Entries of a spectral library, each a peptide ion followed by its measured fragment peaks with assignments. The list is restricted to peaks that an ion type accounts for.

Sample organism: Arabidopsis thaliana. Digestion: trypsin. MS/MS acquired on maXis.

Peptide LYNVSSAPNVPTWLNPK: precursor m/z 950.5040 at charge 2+
#1 249.163	186 a2+
#2 358.209	140 y3+
#3 391.199	627 b3+
#4 462.272	267 a4+
#5 490.262	352 b4+
#6 577.296	118 b5+
#7 657.371	123 y5+
#8 664.330	123 b6+
#9 717.356	161 b7-H2O+
#10 718.344	267 b7-NH3+
#11 735.366	484 b7+
#12 855.469	999 y7+
#13 954.544	103 y8+
#14 1045.526	438 b10+
#15 1165.638	805 y10+
#16 1236.677	313 y11+
#17 1323.708	211 y12+
#18 1410.739	826 y13+
Match confidence: 99%

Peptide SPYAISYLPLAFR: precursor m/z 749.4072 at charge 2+
#1 330.142	90 b3-H2O+
#2 332.161	104 internal-PYA
#3 348.156	492 b3+
#4 401.185	68 b4-H2O+
#5 419.192	620 b4+
#6 532.275	193 b5+
#7 586.335	51 y5-NH3+
#8 603.361	384 y5+
#9 716.445	262 y6+
#10 879.510	322 y7+
#11 966.539	999 y8+
#12 1079.624	544 y9+
#13 1150.660	302 y10+
#14 1313.731	166 y11+
Match confidence: 99%